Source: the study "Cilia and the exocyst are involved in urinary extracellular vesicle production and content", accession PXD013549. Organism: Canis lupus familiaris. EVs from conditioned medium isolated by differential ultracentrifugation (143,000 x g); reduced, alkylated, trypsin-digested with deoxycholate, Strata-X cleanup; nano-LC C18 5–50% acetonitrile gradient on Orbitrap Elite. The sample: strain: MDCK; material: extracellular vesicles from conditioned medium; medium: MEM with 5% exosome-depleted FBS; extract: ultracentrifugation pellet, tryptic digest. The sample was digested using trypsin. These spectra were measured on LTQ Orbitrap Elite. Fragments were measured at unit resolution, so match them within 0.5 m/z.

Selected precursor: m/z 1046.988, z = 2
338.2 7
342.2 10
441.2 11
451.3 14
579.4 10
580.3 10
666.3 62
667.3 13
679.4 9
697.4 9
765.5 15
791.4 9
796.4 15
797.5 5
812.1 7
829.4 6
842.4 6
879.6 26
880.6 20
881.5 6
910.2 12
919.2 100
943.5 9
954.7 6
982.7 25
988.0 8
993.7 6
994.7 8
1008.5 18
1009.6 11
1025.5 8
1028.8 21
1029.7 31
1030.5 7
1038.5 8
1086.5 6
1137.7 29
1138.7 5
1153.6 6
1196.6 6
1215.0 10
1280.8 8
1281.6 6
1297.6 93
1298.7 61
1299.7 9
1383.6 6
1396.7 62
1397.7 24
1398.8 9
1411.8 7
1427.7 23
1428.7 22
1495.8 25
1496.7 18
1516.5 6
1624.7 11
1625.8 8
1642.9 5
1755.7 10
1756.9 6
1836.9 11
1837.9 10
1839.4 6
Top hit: AGGAPDEVVC(+57.02)EENVSQIYR
Probability correct: 99%
Modified residues: carbamidomethylation on C10
Chemical formula: C87H137N25O33S
Calculated mass: 2091.9531 Da
Intensity explained: 72%
Bonds covered: 13 of 18
Species: Canis lupus
Observed mass: 2091.961 Da
Order not shown by the fragments: A1-G3, P5-E7, Y18-R19
Ions assigned: {"y2": 338.2, "y3": 451.3, "y4": 579.4, "y5": 666.3, "y6": 765.5, "y7": 879.6, "y8": 1008.5, "y9": 1137.7, "y10": 1297.6, "y11": 1396.7, "y12": 1495.8, "y15": 1836.9, "y15(2+)": 919.2, "y16(2+)": 954.7, "b8": 697.4, "b9": 796.4, "b14": 1427.7, "b16": 1642.9, "b17": 1755.7, "y15-H2O(2+)": 910.2, "b7-H2O": 580.3, "b8-H2O": 679.4, "b12-H2O": 1196.6, "a6": 441.2, "y13 or b16-H2O": 1624.7, "y5 isotope": 667.3, "b9 isotope": 797.5, "y8 isotope": 1009.6, "y9 isotope": 1138.7, "y10 isotope": 1298.7, "y11 isotope": 1397.7, "b14 isotope": 1428.7, "b17 isotope": 1756.9, "y15 isotope": 1837.9}